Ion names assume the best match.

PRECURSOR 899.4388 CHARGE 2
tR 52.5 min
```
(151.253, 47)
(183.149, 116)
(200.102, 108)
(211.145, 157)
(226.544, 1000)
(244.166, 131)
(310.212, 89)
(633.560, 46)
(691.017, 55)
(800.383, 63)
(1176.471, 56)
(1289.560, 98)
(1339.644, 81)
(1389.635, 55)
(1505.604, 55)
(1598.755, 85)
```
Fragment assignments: b2 = 200.102, y2 = 244.166, internal PIV = 310.212, y10 = 1176.471, y11 = 1289.560, y14 = 1598.755
Suggested sequence: AQPIVIC[Carbamidomethyl]NEDDEGIPK (very likely, 90%)
Theoretical neutral mass: 1796.8615 Da; Bond coverage: 4 of 15; Protein: glutamine--fructose-6-phosphate transaminase (isomerizing) (FOMPIDRAFT_1025697, S8F1D6); Measured neutral mass: 1796.863 Da

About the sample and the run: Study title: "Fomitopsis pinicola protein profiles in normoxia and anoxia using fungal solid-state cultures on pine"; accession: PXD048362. Species of origin: Fomitopsis pinicola. The proteins had been digested by trypsin. The instrument in this experiment was Orbitrap Exploris 480.